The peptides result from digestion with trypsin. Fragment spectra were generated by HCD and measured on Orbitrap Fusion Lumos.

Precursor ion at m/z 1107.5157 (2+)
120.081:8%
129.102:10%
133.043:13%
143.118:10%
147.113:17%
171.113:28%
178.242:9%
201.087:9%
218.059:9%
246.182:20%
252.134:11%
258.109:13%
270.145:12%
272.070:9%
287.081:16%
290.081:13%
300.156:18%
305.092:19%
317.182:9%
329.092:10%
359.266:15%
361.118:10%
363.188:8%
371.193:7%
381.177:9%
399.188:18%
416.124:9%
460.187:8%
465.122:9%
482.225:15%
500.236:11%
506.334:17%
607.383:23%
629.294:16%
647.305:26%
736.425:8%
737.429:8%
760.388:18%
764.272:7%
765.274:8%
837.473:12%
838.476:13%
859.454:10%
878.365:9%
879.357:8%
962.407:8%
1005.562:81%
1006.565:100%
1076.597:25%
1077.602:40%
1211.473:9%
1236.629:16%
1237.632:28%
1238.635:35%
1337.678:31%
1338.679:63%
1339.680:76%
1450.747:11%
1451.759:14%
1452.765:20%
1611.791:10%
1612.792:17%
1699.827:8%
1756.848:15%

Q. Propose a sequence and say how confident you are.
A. VAEC[Carbamidomethyl]GSC[Carbamidomethyl]ITC[Carbamidomethyl]APATETFIVK, 99%

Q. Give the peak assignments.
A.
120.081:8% F immonium
129.102:10% y1-H2O+
133.043:13% C(cam) immonium
143.118:10% a2+
147.113:17% y1+
171.113:28% b2+
178.242:9% none
201.087:9% none
218.059:9% none
246.182:20% y2+
252.134:11% int. PAT-H2O
258.109:13% none
270.145:12% int. PAT
272.070:9% none
287.081:16% int. C[Carbamidomethyl]GS-H2O
290.081:13% none
300.156:18% b3+
305.092:19% int. C[Carbamidomethyl]GS
317.182:9% none
329.092:10% none
359.266:15% y3+
361.118:10% int. AEC[Carbamidomethyl]
363.188:8% none
371.193:7% none
381.177:9% none
399.188:18% int. PATE
416.124:9% none
460.187:8% b4+
465.122:9% int. C[Carbamidomethyl]GSC[Carbamidomethyl]
482.225:15% none
500.236:11% int. PATET
506.334:17% y4+
607.383:23% y5+
629.294:16% none
647.305:26% int. PATETF
736.425:8% y6+
737.429:8% none
760.388:18% none
764.272:7% b7+
765.274:8% none
837.473:12% y7+
838.476:13% y7+ isotope
859.454:10% none
878.365:9% none
879.357:8% none
962.407:8% none
1005.562:81% y9+
1006.565:100% y9+ isotope
1076.597:25% y10+
1077.602:40% none
1211.473:9% none
1236.629:16% y11+
1237.632:28% none
1238.635:35% none
1337.678:31% y12+
1338.679:63% none
1339.680:76% none
1450.747:11% none
1451.759:14% none
1452.765:20% none
1611.791:10% none
1612.792:17% none
1699.827:8% none
1756.848:15% none

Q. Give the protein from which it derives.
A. 2-C-methyl-D-erythritol 4-phosphate cytidylyltransferase (CLI71_08075, A0A2A6EE30), residues 127 to 146 (other genes whose proteins hold it: 11).

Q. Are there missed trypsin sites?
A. Count: 0.